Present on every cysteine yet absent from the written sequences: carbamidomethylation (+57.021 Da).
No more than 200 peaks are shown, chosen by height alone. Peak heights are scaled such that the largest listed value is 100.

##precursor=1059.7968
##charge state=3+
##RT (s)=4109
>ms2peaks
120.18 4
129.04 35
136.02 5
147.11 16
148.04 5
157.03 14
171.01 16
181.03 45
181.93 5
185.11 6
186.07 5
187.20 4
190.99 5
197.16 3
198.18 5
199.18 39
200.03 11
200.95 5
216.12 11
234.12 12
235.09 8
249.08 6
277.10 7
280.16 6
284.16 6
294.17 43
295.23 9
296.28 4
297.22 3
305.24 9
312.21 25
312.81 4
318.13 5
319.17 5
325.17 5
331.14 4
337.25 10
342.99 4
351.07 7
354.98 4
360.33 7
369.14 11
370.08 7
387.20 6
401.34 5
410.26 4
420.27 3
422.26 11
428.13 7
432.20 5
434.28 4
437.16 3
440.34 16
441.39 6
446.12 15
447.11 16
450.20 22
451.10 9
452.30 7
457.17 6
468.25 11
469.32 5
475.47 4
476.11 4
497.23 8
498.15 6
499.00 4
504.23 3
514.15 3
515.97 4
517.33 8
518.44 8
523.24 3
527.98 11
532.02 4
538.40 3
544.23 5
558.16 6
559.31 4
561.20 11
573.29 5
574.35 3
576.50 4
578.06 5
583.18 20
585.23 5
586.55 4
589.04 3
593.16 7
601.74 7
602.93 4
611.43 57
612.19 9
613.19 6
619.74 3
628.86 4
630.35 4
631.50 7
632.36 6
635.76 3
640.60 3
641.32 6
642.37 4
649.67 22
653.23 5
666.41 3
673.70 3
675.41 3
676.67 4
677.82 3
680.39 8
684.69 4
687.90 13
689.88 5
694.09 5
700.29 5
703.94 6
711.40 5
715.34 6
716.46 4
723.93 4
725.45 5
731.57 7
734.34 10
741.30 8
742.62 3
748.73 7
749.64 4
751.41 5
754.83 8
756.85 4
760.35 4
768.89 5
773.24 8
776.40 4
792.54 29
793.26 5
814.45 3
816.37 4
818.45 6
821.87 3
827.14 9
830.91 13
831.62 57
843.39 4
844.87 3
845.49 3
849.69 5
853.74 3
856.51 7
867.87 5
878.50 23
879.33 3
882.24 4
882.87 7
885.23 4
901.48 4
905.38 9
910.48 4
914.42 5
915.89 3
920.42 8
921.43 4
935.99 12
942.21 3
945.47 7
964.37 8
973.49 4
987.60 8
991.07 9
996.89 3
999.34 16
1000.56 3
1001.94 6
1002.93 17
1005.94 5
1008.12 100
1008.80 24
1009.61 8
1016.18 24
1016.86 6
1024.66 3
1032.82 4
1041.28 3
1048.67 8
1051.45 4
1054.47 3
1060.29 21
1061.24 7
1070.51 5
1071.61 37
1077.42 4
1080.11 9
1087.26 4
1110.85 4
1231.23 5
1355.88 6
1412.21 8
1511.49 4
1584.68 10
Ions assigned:
129.04  a2+ or y1-H2O+
136.02  imm Y
147.11  y1+
157.03  b2+
216.12  y2-H2O+
234.12  y2+
305.24  y3+
337.25  b4-H2O+
450.20  b5-H2O+
468.25  b5+
527.98  y9++
583.18  y5+
792.54  y14++
827.14  y7+
878.50  y16++
1008.12  y28+++
1016.18  y19++
1054.47  y9+
1080.11  y20++
1412.21  y26++
Candidates:
#1 GVPTIYSGDEQGFAGDGNDQDAREDMFASK (confidence 0.99)
Modified residues: none
Chemical formula: C133H197N37O52S
Mass error: +1.8 ppm
Intensity explained: 22%
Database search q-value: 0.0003
Observed mass: 3176.369 Da
Residues the ladder does not order: G1-V2, P3-T4, Y6-E10, G12-A14, G15-D16, G17-D21, A22-R23, E24-D25, M26-F27

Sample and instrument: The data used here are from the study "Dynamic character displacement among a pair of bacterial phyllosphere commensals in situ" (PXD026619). The study's record names Rhizobium sp. Leaf68 and Sphingomonas sp. Leaf257. Two leaf commensal bacteria, Sphingomonas Leaf257 and Rhizobium Leaf68, were recovered from Arabidopsis phyllosphere after mono- or co-colonization and their proteomes compared. Growth on agar served as a reference to in planta conditions. The aim was to test whether co-occurrence shifts proteome allocation. Proteolysis was carried out with trypsin. Fragmentation was carried out by HCD, with Orbitrap Fusion as the instrument. Fragment tolerance: 0.5 m/z.